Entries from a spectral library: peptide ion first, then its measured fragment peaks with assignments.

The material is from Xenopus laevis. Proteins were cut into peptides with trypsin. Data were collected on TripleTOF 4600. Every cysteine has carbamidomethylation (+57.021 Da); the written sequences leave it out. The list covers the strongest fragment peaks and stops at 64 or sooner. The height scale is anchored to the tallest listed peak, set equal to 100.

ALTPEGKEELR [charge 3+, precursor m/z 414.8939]
- 215.135; 5
- 227.101; 6
- 286.176; 6 "b3"
- 288.205; 11 "y2"
- 297.157; 4
- 347.517; 7
- 520.765; 5 "y9-H2O 2+"
- 521.287; 5
- 546.297; 8 "y4"
- 586.323; 8 "y10 2+"
- 602.325; 6
- 616.347; 2
- 645.372; 2
- 646.400; 2
- 655.352; 2
- 656.366; 4 "y5-H2O"
- 670.318; 5
- 686.317; 2
- 731.405; 6 "y6"
- 731.408; 31
- 771.365; 5
- 793.318; 4
- 839.508; 2
- 842.434; 9 "y7-H2O"
- 842.458; 4
- 853.394; 2
- 860.453; 18 "y7"
- 860.463; 5
- 870.432; 3
- 887.481; 5
- 896.501; 3
- 896.505; 9
- 897.501; 3
- 925.446; 2
- 957.503; 6 "y8"
- 957.507; 100
- 957.521; 7
- 958.479; 2
- 1014.523; 11
- 1058.558; 99 "y9"
- 1068.546; 5 "b10"
- 1071.551; 24
- 1224.665; 82
Assignment confidence: very high

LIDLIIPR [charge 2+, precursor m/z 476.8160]
- 201.120; 3
- 227.174; 7 "b2"
- 229.119; 3 "ID internal"
- 230.146; 2
- 255.153; 4 "y2-NH3"
- 272.174; 8 "y2"
- 323.215; 1
- 342.206; 15 "b3"
- 368.233; 2 "y3-NH3"
- 385.257; 10 "y3"
- 423.819; 1
- 427.305; 2
- 441.176; 1
- 455.298; 6 "b4"
- 459.294; 1
- 498.342; 27 "y4"
- 540.387; 2
- 568.380; 4 "b5"
- 611.431; 20 "y5"
- 708.484; 3
- 724.205; 1
- 726.461; 100 "y6"
- 728.442; 2
- 839.531; 1 "y7"
- 839.548; 8
- 849.517; 1
Assignment confidence: very high

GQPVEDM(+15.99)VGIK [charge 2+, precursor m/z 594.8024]
- 284.137; 8
- 326.153; 9
- 357.086; 8
- 402.154; 12
- 438.188; 8
- 441.191; 16
- 472.259; 8
- 503.766; 6
- 551.298; 8
- 626.268; 8 "b6"
- 640.310; 14
- 678.346; 12 "y6"
- 743.396; 16 "y7-CH4SO"
- 807.400; 41 "y7"
- 829.430; 8
- 830.380; 8
- 830.405; 12
- 842.455; 8
- 847.466; 12
- 906.478; 8 "y8"
- 939.503; 23
- 939.524; 26 "y9-CH4SO"
- 952.491; 8
- 960.501; 8
- 1003.528; 62 "y9"
- 1003.531; 100
- 1075.535; 12
- 1187.571; 29
- 1416.739; 8
Assignment confidence: very high

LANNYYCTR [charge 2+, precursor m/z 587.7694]
- 212.064; 17
- 229.095; 10 "NN internal"
- 259.142; 9 "y2-NH3"
- 276.165; 10 "y2"
- 299.176; 15 "b3"
- 351.174; 6
- 396.187; 14 "b4-NH3"
- 436.203; 41 "y3"
- 463.218; 8
- 514.207; 9
- 564.204; 8
- 599.265; 100 "y4"
- 677.295; 5
- 683.754; 4
- 762.335; 80 "y5"
- 815.450; 4
- 824.304; 4
- 842.324; 4
- 844.388; 4
- 852.291; 4
- 869.375; 9
- 876.396; 52
- 878.366; 4
- 879.453; 3
- 893.421; 4
- 906.436; 4
- 921.503; 4
- 923.494; 9
- 940.445; 4
- 956.354; 12
- 956.361; 12
- 972.386; 9 "y7-H2O"
- 973.391; 22 "y7-NH3"
- 975.409; 3
- 990.413; 82 "y7"
- 1001.412; 4
- 1044.400; 18 "y8-NH3"
- 1061.454; 40 "y8"
- 1072.433; 26
Assignment confidence: very high

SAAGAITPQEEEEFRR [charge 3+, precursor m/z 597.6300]
- 214.125; 3
- 230.113; 3 "b3"
- 269.129; 4 "b4-H2O"
- 287.132; 5 "b4"
- 313.157; 7
- 330.173; 4
- 340.161; 3 "b5-H2O"
- 343.190; 6
- 347.209; 3
- 358.170; 4 "b5"
- 407.220; 3
- 441.261; 2
- 443.260; 2
- 478.265; 3
- 552.698; 4
- 567.268; 2
- 576.328; 3
- 580.263; 3
- 590.289; 2
- 607.327; 4 "y4"
- 759.222; 3
- 813.310; 2
- 822.374; 2
- 825.397; 2
- 848.396; 2 "y6-NH3"
- 851.393; 2
- 855.920; 2
- 856.892; 1
- 865.430; 3 "y6"
- 868.493; 2
- 895.381; 2
- 948.385; 2
- 959.419; 2
- 976.436; 2 "y7-H2O"
- 977.400; 3
- 993.316; 4
- 994.338; 10
- 1012.508; 2
- 1045.435; 2
- 1062.495; 4
- 1063.490; 4
- 1089.467; 2
- 1102.526; 2
- 1105.399; 7
- 1116.494; 2
- 1123.545; 3
- 1159.517; 5
- 1165.547; 2
- 1193.434; 11
- 1202.550; 4 "y9-NH3"
- 1202.560; 8
- 1204.564; 4
- 1219.577; 41 "y9"
- 1260.563; 2
- 1276.616; 6
- 1303.608; 2 "y10-NH3"
- 1320.635; 40 "y10"
- 1387.603; 2
- 1433.712; 55 "y11"
- 1504.761; 25 "y12"
- 1561.766; 92 "y13"
- 1627.546; 1
- 1632.805; 100 "y14"
- 1646.827; 2
Assignment confidence: very high